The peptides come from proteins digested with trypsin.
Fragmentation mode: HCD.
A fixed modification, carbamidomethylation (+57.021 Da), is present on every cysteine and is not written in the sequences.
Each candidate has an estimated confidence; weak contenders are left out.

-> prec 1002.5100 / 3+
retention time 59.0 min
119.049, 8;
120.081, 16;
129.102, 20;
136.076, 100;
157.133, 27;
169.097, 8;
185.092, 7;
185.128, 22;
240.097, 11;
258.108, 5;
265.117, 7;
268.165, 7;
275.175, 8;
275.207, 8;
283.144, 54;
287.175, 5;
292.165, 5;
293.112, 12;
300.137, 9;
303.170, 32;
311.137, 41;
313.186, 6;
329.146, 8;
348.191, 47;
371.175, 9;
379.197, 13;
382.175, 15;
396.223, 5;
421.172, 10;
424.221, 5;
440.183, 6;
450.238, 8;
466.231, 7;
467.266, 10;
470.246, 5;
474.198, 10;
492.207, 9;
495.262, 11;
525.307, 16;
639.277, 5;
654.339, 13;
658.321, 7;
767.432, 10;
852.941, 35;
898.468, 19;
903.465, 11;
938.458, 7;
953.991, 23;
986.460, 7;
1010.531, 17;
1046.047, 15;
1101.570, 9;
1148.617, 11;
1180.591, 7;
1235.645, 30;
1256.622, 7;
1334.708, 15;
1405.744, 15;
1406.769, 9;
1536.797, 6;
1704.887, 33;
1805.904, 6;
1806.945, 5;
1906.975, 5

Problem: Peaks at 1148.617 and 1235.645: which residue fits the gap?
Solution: The distance between the peaks is 87.028, which fits the residue mass of serine (S), 87.032.

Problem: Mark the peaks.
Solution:
y2: 275.21
y4: 525.31
y5: 654.34
y6: 767.43
y7: 898.47
y9: 1148.62
y10: 1235.65
y11: 1334.71
y12: 1405.74
y13: 1536.80
y15: 1704.89
y15^2: 852.94
y16: 1805.90
y16^2: 903.47
y17: 1906.98
y17^2: 953.99
y18^2: 1010.53
y19^2: 1046.05
b2: 185.13
b3: 348.19
b4: 495.26
b5: 658.32
b8: 986.46
y1-H2O: 129.10
y20-NH3^2: 1101.57
a2: 157.13
a4: 467.27
int. PA: 169.10
int. EQ-H2O: 240.10
int. EQ: 258.11
int. YE-CO: 265.12
int. YF-CO: 283.14
int. YK: 292.17
int. YE: 293.11
int. PAM: 300.14
int. YF: 311.14
int. QAI: 313.19
int. EQA: 329.15
int. PAMA: 371.18
int. SYK: 379.20
int. YEQ: 421.17
int. LYF: 424.22
int. FYE: 440.18
int. PAMAV: 470.25
int. YEQA: 492.21
imm(F): 120.08
imm(Y): 136.08

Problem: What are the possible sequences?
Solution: ALYFYEQAITTPAMAVSHIMLESYKK
Confidence: 0.99

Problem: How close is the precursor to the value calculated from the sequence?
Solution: Compared with the calculated m/z (1002.5099), the error amounts to +0.1 ppm.

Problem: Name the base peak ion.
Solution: m/z 136.076, ion imm(Y), the immonium ion of tyrosine.

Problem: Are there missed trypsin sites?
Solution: The number of missed sites is 1: after K25.